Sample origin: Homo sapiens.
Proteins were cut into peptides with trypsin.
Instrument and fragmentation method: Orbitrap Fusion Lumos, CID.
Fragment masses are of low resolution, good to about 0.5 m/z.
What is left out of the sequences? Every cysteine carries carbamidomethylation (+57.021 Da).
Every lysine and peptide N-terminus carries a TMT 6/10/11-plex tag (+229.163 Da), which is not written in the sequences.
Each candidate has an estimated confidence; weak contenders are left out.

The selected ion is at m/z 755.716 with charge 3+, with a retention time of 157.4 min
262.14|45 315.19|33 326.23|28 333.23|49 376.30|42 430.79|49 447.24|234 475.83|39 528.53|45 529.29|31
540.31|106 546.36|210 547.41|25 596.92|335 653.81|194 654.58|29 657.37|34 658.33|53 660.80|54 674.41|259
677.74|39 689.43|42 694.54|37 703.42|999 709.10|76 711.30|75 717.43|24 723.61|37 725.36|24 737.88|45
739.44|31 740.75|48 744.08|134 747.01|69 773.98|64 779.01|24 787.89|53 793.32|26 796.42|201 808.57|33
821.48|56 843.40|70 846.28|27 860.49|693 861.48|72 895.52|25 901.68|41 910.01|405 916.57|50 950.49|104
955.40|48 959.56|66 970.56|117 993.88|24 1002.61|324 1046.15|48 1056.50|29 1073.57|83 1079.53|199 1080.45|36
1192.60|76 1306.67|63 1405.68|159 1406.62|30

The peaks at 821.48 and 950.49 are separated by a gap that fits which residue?
They sit 129.01 apart, and that matches glutamate (E) (residue mass 129.04).

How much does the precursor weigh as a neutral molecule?
In daltons, 2264.126, from (m/z − 1.00728) × 3.

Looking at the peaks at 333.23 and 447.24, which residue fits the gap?
Delta = 114.01; match: asparagine (N) (residue mass 114.04).

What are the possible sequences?
1) ALDEYEELNVWQVNASR (prob. 99%)

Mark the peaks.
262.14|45[y2] 315.19|33[y3-18] 326.23|28[unassigned] 333.23|49[y3] 376.30|42[unassigned] 430.79|49[y7^2] 447.24|234[y4] 475.83|39[unassigned] 528.53|45[unassigned] 529.29|31[unassigned]
540.31|106[b7^2] 546.36|210[y5] 547.41|25[y5 13C] 596.92|335[b8^2] 653.81|194[b9^2] 654.58|29[unassigned] 657.37|34[y6-17] 658.33|53[unassigned] 660.80|54[unassigned] 674.41|259[y6]
677.74|39[unassigned] 689.43|42[unassigned] 694.54|37[unassigned] 703.42|999[b10^2] 709.10|76[unassigned] 711.30|75[unassigned] 717.43|24[unassigned] 723.61|37[unassigned] 725.36|24[unassigned] 737.88|45[unassigned]
739.44|31[unassigned] 740.75|48[unassigned] 744.08|134[unassigned] 747.01|69[unassigned] 773.98|64[unassigned] 779.01|24[unassigned] 787.89|53[unassigned] 793.32|26[unassigned] 796.42|201[b11^2] 808.57|33[unassigned]
821.48|56[b5] 843.40|70[y7-17] 846.28|27[unassigned] 860.49|693[y7] 861.48|72[y7 13C] 895.52|25[unassigned] 901.68|41[unassigned] 910.01|405[b13^2] 916.57|50[unassigned] 950.49|104[b6]
955.40|48[unassigned] 959.56|66[y8] 970.56|117[unassigned] 993.88|24[unassigned] 1002.61|324[b15^2] 1046.15|48[b16^2] 1056.50|29[y9-17] 1073.57|83[y9] 1079.53|199[b7] 1080.45|36[b7 13C]
1192.60|76[b8] 1306.67|63[b9] 1405.68|159[b10] 1406.62|30[b10 13C]

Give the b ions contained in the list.
b5, b6, b7, b8, b9, b10, b11, b13, b15 and b16.